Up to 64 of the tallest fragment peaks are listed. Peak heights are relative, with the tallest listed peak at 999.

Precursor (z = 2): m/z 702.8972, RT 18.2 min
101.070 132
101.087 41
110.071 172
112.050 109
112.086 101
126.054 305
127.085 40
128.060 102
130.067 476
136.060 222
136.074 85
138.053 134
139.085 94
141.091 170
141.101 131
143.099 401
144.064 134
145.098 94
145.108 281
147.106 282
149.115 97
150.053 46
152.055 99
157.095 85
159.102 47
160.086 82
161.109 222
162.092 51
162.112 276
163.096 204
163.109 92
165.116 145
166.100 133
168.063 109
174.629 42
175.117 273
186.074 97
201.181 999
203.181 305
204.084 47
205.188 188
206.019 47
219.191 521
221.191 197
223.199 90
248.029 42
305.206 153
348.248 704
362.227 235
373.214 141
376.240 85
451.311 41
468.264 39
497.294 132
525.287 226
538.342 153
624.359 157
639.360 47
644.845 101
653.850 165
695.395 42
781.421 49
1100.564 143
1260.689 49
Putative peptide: (itraq8)-GYVAGDSK(itraq8) (confidence 0.75)
Precursor neutral mass: 1403.780 Da
Interpreted peaks: 362.23 -> b(1), 525.29 -> b(2), 624.36 -> b(3), 538.34 -> y(2), 305.21 -> cleaved tag, 497.29 -> a(2), 136.07 -> immonium Y, 781.42 -> y(5), 695.40 -> b(4), 451.31 -> y(1)

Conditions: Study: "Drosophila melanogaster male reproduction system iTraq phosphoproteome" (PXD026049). Origin (species): Drosophila melanogaster. Sample details: material: male reproductive system (testis, accessory gland, ejaculatory duct, ejaculatory bulb); extract: TiO2 phosphopeptide enrichment; mixed conditions: Wolbachia wMel-infected and uninfected males, 3 replicates each. Protease used: trypsin. Fragmentation by HCD; spectra measured on Q Exactive HF.